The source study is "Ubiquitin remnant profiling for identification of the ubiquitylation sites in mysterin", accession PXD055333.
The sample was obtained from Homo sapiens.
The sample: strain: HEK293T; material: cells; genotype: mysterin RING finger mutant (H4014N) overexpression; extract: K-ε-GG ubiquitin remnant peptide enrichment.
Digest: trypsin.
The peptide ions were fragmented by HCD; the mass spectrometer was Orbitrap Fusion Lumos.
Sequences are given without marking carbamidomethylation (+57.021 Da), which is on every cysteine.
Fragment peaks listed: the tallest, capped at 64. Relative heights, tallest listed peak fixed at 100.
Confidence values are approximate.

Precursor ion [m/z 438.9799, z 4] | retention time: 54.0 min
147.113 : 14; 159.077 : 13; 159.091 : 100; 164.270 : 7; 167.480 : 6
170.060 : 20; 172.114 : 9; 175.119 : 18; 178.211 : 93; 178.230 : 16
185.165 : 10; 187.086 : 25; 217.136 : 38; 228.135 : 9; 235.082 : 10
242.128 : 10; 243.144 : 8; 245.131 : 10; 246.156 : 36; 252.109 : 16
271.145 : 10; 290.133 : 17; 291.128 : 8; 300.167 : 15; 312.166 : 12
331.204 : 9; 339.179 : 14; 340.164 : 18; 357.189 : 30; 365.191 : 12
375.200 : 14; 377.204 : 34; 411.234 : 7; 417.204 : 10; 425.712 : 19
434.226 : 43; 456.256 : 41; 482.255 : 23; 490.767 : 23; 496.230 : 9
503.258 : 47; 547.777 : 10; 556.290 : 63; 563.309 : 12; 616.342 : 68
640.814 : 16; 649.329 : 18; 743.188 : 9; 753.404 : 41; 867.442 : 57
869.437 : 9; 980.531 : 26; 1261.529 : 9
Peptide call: K(+114.04)NVWMINHLQEAR
Conf.: 99%
Error: +0.9 ppm | Explained intensity: 71% | Backbone bonds with an ion: 11 of 12 | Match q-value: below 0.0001 | Organism: Homo sapiens | Neutral mass: 1751.890 Da | Stretches of unproven order: K1-N2
Fragment ions: y1 at 175.119 | y2 at 246.156 | y3 at 375.200 | y4 at 503.258 | y5 at 616.342 | y6 at 753.404 | y6++ at 377.204 | y7 at 867.442 | y7++ at 434.226 | y8 at 980.531 | y8++ at 490.767 | y9++ at 556.290 | y10++ at 649.329 | b2 at 357.189 | b3 at 456.256 | y5-NH3++ at 300.167 | y7-NH3++ at 425.712 | y8-NH3++ at 482.255 | y9-NH3++ at 547.777 | y10-NH3++ at 640.814 | b2-H2O at 339.179 | b2-NH3 at 340.164 | b6-NH3 at 869.437 | internal-MI-CO at 217.136 | internal-IN at 228.135 | internal-MI at 245.131 | internal-NH at 252.109 | internal-INH at 365.191 | Imm-W at 159.091